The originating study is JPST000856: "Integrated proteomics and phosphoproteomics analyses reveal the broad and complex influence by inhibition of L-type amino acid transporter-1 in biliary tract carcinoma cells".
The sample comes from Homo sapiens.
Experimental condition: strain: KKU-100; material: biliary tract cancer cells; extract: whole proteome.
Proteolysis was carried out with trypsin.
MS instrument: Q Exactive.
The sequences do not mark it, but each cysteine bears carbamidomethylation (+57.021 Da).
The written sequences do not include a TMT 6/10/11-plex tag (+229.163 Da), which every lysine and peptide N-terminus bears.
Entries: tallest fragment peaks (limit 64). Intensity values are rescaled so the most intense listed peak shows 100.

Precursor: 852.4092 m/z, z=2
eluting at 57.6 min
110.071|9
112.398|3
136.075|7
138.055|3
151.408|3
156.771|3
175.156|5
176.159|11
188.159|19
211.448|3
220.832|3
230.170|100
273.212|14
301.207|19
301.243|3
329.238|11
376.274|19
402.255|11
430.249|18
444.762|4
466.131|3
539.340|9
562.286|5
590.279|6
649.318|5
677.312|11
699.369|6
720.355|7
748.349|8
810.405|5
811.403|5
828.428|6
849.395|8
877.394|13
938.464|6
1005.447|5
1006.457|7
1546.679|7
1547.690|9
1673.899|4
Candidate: AECSAEQCYK
Confidence in the match: high, 99%
Modifications: only the fixed ones
Molecular formula: C65[13C]8H116N16[15N]2O24S2
Error: -1.3 ppm
Share of listed intensity explained: 71%
Bonds covered: 9 of 9
Protein match: NADP-dependent malic enzyme (ME1, P48163)
Protein positions: 413-422
Assignments:
136.075 imm. Y
230.170 tag ion
273.212 a1
301.207 b1
376.274 y1
402.255 a2
430.249 b2
539.340 y2
562.286 a3
590.279 b3
649.318 a4
677.312 b4
699.369 y3
720.355 a5
748.349 b5
810.405 y4-NH3
811.403 y4-NH3 isotope
849.395 a6
877.394 b6
938.464 y5-H2O
1005.447 b7